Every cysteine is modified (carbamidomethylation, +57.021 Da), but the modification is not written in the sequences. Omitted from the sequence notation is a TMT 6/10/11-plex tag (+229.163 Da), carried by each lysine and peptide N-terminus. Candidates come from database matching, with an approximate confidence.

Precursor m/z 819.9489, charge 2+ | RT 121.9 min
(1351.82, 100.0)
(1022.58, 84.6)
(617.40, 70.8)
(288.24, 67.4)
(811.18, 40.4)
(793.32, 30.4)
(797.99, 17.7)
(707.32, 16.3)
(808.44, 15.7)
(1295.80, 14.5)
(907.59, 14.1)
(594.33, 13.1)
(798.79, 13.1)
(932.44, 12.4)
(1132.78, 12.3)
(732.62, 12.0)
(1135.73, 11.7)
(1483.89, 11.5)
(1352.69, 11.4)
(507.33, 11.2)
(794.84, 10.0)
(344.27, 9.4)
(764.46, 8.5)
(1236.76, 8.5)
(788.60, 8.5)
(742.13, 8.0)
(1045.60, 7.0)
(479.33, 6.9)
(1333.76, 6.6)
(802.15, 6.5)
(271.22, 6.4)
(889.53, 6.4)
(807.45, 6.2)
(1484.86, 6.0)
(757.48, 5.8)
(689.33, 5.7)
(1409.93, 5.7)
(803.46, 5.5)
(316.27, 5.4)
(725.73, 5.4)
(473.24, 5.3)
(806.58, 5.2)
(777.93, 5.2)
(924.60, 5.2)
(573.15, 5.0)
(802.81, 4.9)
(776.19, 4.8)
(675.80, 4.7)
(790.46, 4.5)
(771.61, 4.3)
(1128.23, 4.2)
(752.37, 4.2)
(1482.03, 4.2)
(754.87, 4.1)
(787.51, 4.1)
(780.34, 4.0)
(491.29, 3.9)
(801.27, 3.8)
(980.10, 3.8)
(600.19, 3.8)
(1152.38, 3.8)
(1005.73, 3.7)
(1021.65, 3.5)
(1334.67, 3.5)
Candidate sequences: {"NYSLTVDLTDLR": 0.99}
Elemental formula: C69[13C]4H120N17[15N]O24
Theoretical neutral mass: 1637.8827 Da
Mass error: +0.3 ppm
Bonds covered: 10 of 11
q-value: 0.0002
From protein: DNA replication licensing factor MCM5 (PAPYR_8295, A0ABQ8UED9)
Location: 60-71
Taxon: Paratrimastix pyriformis
Observed mass: 1637.883 Da
Order not fixed by the main ion series: L11-R12
Interpreted peaks: 271.22: y2-NH3, 288.24: y2, 316.27: a1, 344.27: b1, 479.33: a2, 507.33: b2, 594.33: b3, 617.40: y5, 689.33: b4-H2O, 707.32: b4, 732.62: y6, 790.46: b5-H2O, 808.44: b5, 811.18: p-H2O^2+, 889.53: b6-H2O, 907.59: b6, 932.44: y8, 1022.58: b7, 1045.60: y9, 1132.78: y10, 1135.73: b8, 1236.76: b9, 1295.80: y11, 1333.76: b10-H2O, 1351.82: b10, 1352.69: b10 isotope

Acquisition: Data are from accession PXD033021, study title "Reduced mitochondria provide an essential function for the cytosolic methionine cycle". organism=Paratrimastix pyriformis. Experimental condition: material: cells; tmt channels: differential centrifugation subcellular fractions (LOPIT). Digestion was done with trypsin. MS/MS on Orbitrap Fusion, fragmentation by CID. Fragment m/z values are accurate only to about 0.5.